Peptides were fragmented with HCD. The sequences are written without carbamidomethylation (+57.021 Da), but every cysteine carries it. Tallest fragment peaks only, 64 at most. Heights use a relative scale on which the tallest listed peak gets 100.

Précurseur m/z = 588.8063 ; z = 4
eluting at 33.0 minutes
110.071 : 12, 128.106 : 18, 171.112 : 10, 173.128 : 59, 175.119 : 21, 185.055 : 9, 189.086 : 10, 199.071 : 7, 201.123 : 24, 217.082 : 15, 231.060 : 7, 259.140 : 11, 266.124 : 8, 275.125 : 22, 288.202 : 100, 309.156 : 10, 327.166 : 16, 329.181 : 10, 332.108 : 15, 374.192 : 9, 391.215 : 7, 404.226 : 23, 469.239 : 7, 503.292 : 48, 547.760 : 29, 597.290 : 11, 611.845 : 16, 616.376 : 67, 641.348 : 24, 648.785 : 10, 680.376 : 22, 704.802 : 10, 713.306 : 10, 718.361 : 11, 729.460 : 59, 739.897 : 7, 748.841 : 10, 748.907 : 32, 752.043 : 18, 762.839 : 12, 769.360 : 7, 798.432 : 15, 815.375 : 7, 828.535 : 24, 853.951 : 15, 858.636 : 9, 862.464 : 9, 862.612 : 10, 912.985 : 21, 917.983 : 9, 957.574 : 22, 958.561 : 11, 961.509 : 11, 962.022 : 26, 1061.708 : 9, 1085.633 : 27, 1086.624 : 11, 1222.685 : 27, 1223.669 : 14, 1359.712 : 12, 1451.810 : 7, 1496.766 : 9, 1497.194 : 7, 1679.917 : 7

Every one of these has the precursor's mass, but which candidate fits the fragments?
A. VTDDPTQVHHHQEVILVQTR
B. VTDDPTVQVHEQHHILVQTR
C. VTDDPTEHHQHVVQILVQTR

The answer is A, VTDDPTQVHHHQEVILVQTR. Ion types: b and y; matched: 19 for A, 11 for B and 10 for C.

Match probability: 99%
Fragment ions: 175.119 y1; 404.226 y3; 503.292 y4; 616.376 y5; 729.460 y6; 828.535 y7; 957.574 y8; 1085.633 y9; 1222.685 y10; 611.845 y10(2+); 680.376 y11(2+); 748.907 y12(2+); 798.432 y13(2+); 862.464 y14(2+); 912.985 y15(2+); 961.509 y16(2+); 641.348 y16(3+); 201.123 b2; 762.839 b13(2+); 259.140 y2-NH3; 739.897 y12-H2O(2+); 853.951 y14-NH3(2+); 173.128 a2; 189.086 internal-TD-CO; 199.071 internal-TD-H2O; 217.082 internal-TD; 231.060 internal-DD; 266.124 internal-HQ; 275.125 internal-HH; 309.156 internal-PTQ-H2O; 327.166 internal-PTQ; 329.181 internal-TQV; 332.108 internal-TDD; 374.192 internal-VHH; 110.071 imm. H